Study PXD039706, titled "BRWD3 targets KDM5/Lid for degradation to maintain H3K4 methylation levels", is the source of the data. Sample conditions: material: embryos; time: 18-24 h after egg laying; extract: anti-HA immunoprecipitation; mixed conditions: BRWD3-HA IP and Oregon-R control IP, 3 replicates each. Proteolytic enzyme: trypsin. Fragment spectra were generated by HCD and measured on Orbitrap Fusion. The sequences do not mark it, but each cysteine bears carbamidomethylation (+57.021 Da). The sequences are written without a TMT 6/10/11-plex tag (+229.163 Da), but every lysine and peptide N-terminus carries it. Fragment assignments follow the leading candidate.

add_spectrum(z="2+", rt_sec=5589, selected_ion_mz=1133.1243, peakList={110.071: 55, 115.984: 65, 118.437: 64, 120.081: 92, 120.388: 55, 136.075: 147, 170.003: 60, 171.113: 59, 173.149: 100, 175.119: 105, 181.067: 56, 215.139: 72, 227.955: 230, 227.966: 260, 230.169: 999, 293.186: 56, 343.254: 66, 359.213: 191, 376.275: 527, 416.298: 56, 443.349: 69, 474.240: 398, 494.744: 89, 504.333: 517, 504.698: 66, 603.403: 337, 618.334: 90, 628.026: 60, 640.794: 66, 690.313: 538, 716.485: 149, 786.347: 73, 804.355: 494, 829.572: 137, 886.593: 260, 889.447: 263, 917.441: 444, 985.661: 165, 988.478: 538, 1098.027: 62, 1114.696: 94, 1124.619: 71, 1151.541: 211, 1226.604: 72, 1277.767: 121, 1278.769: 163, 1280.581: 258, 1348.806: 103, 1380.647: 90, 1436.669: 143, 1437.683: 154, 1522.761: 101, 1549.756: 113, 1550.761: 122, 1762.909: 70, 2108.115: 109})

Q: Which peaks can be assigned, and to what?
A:
imm. Y 136.075
int(GL) 171.113
intact tag 230.169
b1 359.213
y1 376.275
b2 474.240
y2 504.333
y3 603.403
b4 690.313
y4 716.485
b5-H2O 786.347
b5 804.355
y5 829.572
y6 886.593
a6 889.447
b6 917.441
y7 985.661
b7 988.478
y8 1114.696
b8 1151.541
y9 1277.767
y9+i 1278.769
b9 1280.581
y10 1348.806
b11 1436.669
b11+i 1437.683
b12 1549.756
b12+i 1550.761

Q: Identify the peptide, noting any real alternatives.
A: EDTDNLAYEVGLLVQK (99%)